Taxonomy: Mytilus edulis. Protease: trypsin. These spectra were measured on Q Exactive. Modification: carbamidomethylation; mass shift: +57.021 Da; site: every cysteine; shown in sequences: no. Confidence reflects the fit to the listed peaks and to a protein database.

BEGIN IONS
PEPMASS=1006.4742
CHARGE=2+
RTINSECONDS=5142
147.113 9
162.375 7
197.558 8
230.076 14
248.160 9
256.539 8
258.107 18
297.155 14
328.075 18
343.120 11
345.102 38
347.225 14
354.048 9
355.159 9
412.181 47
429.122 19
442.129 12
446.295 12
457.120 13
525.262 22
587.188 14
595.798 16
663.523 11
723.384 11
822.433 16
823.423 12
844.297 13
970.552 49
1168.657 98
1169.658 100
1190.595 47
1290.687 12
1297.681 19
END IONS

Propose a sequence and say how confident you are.
1. [Acetyl]-ADNDEQEPTPAQDIVVTK (very strong, 99%)

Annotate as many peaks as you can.
147.11: y1, 248.16: y2, 297.16: int(PAQ), 343.12: b3, 345.10: int(DND), 347.23: y3, 355.16: int(QEP), 412.18: int(PAQD), 446.30: y4, 525.26: int(PAQDI), 587.19: b5, 844.30: b7, 970.55: y9, 1168.66: y11, 1169.66: y11 isotope, 1297.68: y12

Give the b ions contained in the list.
b3, b5 and b7.